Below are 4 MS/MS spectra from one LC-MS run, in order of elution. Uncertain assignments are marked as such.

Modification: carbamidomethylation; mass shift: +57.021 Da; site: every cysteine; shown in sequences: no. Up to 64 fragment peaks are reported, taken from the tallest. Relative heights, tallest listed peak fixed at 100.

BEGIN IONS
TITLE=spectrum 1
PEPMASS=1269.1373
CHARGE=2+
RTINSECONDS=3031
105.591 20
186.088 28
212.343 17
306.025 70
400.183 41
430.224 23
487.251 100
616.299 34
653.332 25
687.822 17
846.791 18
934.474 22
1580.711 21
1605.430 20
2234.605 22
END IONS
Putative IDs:
- ANVDISAPKVDTNAPDLSLEGPEGK - possible, 60%
Peak identities:
186.088: b2
400.183: b4
430.224: y4
487.251: y5
616.299: y6
653.332: b7-H2O

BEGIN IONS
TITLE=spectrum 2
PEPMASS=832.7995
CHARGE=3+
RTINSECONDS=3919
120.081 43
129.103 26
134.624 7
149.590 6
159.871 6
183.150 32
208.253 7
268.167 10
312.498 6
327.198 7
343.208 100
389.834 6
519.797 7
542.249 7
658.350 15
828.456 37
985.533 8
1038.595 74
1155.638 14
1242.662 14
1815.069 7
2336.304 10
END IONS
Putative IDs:
- KTLIANDGTALGVGFPIGITVDPAR - probable, 90%
Modified residues: none | Calculated mass: 2495.3748 Da | Explained intensity: 72% | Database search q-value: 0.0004 | Residues whose order the peaks leave open: K1-A10, L11-G12, G14-F15, P16-I17, G18-I19, T20-D22, P23-R25
Peak identities:
120.081: imm. F
268.167: int PIG
343.208: y3
519.797: y10++
658.350: y6
828.456: y8
985.533: b10
1038.595: y10
1155.638: b12
1242.662: y12

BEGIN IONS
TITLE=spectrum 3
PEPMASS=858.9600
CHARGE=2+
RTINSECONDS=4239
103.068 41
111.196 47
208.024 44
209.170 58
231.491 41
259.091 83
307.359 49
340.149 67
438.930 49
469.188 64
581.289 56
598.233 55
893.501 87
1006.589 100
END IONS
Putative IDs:
- [-17.0265]-QVEEEILALKASFEK - probable, 90%
Modified residues: cyclisation to pyroglutamate on the N-terminus | Calculated mass: 1715.8982 Da | Explained intensity: 61% | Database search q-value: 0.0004 | Residues whose order the peaks leave open: Q1-E3, A8-K10, A11-K15
Peak identities:
259.091: int EE
340.149: b3
469.188: b4
581.289: y5
598.233: b5
893.501: y8
1006.589: y9

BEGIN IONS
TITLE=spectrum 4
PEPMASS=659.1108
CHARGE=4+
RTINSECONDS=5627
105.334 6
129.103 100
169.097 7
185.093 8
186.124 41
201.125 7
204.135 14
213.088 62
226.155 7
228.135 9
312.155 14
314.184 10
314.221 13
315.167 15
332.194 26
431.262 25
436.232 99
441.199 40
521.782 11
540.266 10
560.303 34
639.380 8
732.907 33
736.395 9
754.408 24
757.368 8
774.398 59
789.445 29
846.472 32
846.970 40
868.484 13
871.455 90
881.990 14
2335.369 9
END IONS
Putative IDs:
- GKKPDIDITGPKVDINAPDVEVQGK - confident, 99%
Modified residues: none | Calculated mass: 2632.4072 Da | Explained intensity: 95% | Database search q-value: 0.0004 | Residues whose order the peaks leave open: G1-K2, P4-I6, I8-D14, D19-V20, G24-K25
Peak identities:
129.103: y1-H2O
169.097: b2-NH3
185.093: int PD-CO
186.124: b2
204.135: y2
213.088: int PD
226.155: int KP
228.135: int IN
312.155: int PDV
314.184: y3-H2O
314.221: b3
315.167: y3-NH3
332.194: y3
431.262: y4
436.232: y8++
441.199: int PDID
540.266: int PDVEV
560.303: y5
639.380: b6
732.907: b14++
736.395: b7-H2O
754.408: b7
757.368: y7-NH3
774.398: y7
789.445: b15++
846.472: b16++
846.970: b16++ isotope
871.455: y8
881.990: b17++

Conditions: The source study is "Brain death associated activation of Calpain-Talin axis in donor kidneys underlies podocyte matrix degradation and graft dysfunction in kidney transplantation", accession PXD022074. The sample was sourced from Homo sapiens. The study asks whether proteolytic degradation of podocyte cytoskeletal proteins in kidneys donated after brain death relates to post-transplant graft dysfunction. Pooled donor kidney biopsies from suboptimal and good outcome groups were separated by SDS-PAGE, and gel lanes were cut into slices for protein topography and migration analysis (PROTOMAP). Each pool was run in two aliquot lanes. Sample details: run type: fraction series; material: kidney cortex biopsy, pooled; fraction: gel slice 01. Peptides were generated by digestion with trypsin. The instrument used was Q Exactive HF.